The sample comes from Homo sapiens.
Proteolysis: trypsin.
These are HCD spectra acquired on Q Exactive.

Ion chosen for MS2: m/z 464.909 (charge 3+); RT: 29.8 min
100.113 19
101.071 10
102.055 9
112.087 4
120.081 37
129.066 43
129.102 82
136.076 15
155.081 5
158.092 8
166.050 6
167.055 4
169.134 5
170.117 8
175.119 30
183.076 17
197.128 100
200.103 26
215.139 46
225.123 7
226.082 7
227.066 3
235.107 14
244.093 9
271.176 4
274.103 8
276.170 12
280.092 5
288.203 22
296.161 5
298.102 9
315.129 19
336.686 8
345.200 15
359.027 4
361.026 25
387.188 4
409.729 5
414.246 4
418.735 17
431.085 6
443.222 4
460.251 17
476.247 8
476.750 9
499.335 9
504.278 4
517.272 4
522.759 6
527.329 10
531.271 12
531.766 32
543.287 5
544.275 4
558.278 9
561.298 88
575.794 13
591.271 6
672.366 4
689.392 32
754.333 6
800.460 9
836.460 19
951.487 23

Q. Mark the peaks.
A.
y1 +R: 175.119
y2 +L: 288.203
y3 +D[Carbamidomethyl]: 460.251
y4 +T: 561.298
y5 +K: 689.392
y5++: 345.200
y6 +F: 836.460
y6++: 418.735
y7 +D: 951.487
y7++: 476.247
y9++ +AQ: 575.794
y1-NH3: 158.092
y2-NH3: 271.176
y3-NH3: 443.222
y4-H2O: 543.287
y4-NH3: 544.275
y5-NH3: 672.366
y5-NH3++: 336.686
y6-H2O++: 409.729
y8-H2O++: 531.271
y8-NH3++: 531.766
b2-H2O: 225.123
b3-H2O: 296.161
a1: 102.055
a2: 215.139
internal AQ: 200.103
internal QD: 244.093
internal TD[Carbamidomethyl]: 274.103
internal FK: 276.170
internal AQD: 315.129
internal TD[Carbamidomethyl]L: 387.188
imm. Q: 101.071
imm. R-NH3: 112.087
imm. F: 120.081
y7++ isotope: 476.750

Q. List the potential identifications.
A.
  EIAQDFKTD[Carbamidomethyl]LR | 90%

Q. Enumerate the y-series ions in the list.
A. y1, y2, y3, y4, y5, y6, y7 and y9.